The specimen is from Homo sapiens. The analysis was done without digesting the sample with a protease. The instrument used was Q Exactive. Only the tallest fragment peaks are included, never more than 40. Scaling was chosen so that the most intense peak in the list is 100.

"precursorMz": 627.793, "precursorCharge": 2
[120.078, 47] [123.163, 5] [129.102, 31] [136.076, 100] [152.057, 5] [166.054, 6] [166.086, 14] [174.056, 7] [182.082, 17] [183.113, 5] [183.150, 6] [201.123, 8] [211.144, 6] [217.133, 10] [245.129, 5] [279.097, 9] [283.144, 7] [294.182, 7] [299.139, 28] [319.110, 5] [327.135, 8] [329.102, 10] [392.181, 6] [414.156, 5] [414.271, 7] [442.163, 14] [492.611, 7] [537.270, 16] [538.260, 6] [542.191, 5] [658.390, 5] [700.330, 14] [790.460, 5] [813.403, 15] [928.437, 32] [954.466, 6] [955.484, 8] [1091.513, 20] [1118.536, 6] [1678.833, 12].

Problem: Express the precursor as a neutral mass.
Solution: Mass (neutral) 1253.571 Da, computed as (m/z − 1.00728) × 2.

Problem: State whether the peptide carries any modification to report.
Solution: Negative.

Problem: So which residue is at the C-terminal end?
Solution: Phenylalanine, symbol F.

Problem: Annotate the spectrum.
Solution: 120.078 (imm F), 136.076 (imm Y), 166.086 (y1), 279.097 (YD internal), 294.182 (y2), 299.139 (a2), 327.135 (b2), 392.181 (YDL internal), 442.163 (b3), 537.270 (y5), 700.330 (y6), 928.437 (y8), 1091.513 (y9)

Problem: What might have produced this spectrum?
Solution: YYDLYGGEKF
Match confidence: 99%

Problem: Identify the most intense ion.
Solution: The peak at m/z 136.076 is imm Y: the immonium ion of tyrosine.